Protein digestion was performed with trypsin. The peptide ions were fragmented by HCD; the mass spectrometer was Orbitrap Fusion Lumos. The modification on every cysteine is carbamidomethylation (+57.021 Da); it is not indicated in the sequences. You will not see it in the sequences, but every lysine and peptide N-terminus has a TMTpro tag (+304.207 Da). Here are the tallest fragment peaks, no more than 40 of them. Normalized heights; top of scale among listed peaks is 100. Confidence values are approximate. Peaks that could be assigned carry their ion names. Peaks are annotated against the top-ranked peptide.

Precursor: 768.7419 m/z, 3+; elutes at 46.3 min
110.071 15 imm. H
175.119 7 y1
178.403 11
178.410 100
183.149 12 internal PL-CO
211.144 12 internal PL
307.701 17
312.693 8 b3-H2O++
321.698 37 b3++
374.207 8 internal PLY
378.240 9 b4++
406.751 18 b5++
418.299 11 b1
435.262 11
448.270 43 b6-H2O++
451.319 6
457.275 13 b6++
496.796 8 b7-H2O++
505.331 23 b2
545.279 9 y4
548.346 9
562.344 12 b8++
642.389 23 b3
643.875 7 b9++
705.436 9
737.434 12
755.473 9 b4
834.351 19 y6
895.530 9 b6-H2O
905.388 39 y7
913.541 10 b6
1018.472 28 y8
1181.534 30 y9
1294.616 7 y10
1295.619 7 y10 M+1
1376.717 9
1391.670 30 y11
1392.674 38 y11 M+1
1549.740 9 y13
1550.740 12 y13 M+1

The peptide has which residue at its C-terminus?
Arginine, symbol R.

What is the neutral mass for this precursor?
The calculation (m/z − 1.00728) × 3 returns 2303.204 Da.

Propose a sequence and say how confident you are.
ISHLGTPLYLACENQQR (99%)

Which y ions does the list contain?
y1, y4, y6, y7, y8, y9, y10, y11 and y13.

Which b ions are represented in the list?
b1, b2, b3, b4, b5, b6, b8 and b9.

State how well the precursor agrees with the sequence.
Compared with the calculated m/z (768.7412), the error amounts to +0.9 ppm.

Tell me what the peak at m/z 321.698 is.
m/z 321.698 is labelled b3++, which refers to the first 3 residues (ISH), charge 2+.